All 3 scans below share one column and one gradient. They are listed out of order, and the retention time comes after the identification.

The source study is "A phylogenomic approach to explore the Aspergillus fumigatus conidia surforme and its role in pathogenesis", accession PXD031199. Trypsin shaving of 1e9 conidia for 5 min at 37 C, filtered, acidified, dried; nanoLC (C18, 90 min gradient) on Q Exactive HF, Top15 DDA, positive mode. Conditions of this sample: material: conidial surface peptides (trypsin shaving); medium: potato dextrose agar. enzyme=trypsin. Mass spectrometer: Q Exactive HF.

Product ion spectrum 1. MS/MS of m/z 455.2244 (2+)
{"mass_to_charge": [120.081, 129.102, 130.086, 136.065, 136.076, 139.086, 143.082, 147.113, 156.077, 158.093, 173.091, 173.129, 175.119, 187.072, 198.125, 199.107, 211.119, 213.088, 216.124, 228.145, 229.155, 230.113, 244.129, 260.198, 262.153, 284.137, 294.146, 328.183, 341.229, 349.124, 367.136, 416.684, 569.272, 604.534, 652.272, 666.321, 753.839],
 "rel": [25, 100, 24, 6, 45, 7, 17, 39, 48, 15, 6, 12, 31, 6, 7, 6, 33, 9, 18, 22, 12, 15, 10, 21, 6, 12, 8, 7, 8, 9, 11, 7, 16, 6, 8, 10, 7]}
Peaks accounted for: y_1 +H (156.08) | y_3 +GA (284.14) | y_6 +DGL (569.27) | y_7 +P (666.32) | b_2 +AA (143.08) | b_3 +T (244.13)
Candidate: AATPDGLGAH
Conf.: confident
Elution time: 25.6 minutes

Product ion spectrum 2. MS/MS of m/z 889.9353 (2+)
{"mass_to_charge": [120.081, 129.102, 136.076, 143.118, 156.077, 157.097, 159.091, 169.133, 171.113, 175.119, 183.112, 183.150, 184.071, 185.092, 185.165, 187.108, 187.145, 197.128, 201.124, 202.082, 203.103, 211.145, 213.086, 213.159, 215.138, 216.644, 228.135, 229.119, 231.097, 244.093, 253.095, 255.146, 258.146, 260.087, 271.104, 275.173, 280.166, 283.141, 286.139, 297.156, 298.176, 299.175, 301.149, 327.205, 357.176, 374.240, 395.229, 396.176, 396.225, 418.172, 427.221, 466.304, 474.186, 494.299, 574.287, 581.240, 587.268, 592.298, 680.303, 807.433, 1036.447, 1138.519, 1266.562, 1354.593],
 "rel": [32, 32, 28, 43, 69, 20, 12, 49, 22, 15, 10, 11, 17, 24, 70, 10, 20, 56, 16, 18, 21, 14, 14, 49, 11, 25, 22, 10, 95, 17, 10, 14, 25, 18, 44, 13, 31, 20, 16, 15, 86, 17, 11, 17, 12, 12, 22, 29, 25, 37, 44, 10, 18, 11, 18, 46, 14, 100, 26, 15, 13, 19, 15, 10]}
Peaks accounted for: y_1 +H (156.08) | y_2 +D (271.10) | y_3 +F (418.17) | y_4 +Y (581.24) | y_5 +V (680.30) | y_10 (1266.56) | b_2 +VL (213.16) | b_3 +N (327.21) | y_2-H2O (253.10) | b_4-H2O (396.23) | a_2 (185.17) | internal-NSV-H2O (283.14) | internal-NSV (301.15) | internal-DQI (357.18) | internal-TEDQ (474.19) | imm F (120.08) | imm Y (136.08)
Candidate: VLNSVTEDQIVYFDH
Conf.: confident
Elution time: 54.3 minutes

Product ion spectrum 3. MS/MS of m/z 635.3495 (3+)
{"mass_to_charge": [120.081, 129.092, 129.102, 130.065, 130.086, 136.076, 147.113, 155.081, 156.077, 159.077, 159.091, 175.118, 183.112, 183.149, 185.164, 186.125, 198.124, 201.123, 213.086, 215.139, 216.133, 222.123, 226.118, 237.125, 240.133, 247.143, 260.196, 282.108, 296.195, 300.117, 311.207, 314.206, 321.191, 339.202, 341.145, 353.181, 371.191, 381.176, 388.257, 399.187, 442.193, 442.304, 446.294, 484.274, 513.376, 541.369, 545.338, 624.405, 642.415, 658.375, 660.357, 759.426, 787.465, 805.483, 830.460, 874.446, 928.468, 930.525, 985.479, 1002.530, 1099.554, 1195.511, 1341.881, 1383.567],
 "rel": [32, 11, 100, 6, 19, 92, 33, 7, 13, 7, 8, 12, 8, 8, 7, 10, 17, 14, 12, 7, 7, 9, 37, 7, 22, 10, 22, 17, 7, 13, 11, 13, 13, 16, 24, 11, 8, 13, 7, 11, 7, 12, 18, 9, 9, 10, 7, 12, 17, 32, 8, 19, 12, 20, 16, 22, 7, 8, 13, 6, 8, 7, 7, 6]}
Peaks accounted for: y_1 +K (147.11) | y_2 +I (260.20) | y_4 +SV (446.29) | y_6 +PD (658.38) | y_7 +T (759.43) | y_8 +D (874.45) | y_10 +PQ (1099.55) | b_2 +KS (216.13) | b_4 +IL (442.30) | b_5 +V (541.37) | b_6 +T (642.42) | b_7 +Y (805.48) | y_1-H2O (129.10) | y_1-NH3 (130.09) | y_4-NH3(2+) (215.14) | y_9-NH3 (985.48) | b_2-H2O (198.12) | b_3-H2O (311.21) | b_6-H2O (624.41) | b_7-H2O (787.47) | a_5 (513.38) | internal-SI-H2O (183.11) | internal-SI (201.12) | internal-PD (213.09) | internal-PQ (226.12) | internal-PDS-H2O (282.11) | internal-SIL-H2O (296.20) | internal-PDS (300.12) | internal-SIL (314.21) | internal-PQD (341.15) | internal-PDSV (399.19) | internal-PQDT (442.19) | imm Y (136.08)
Candidate: KSILVTYPQDTPDSVIK
Conf.: confident
Elution time: 49.9 minutes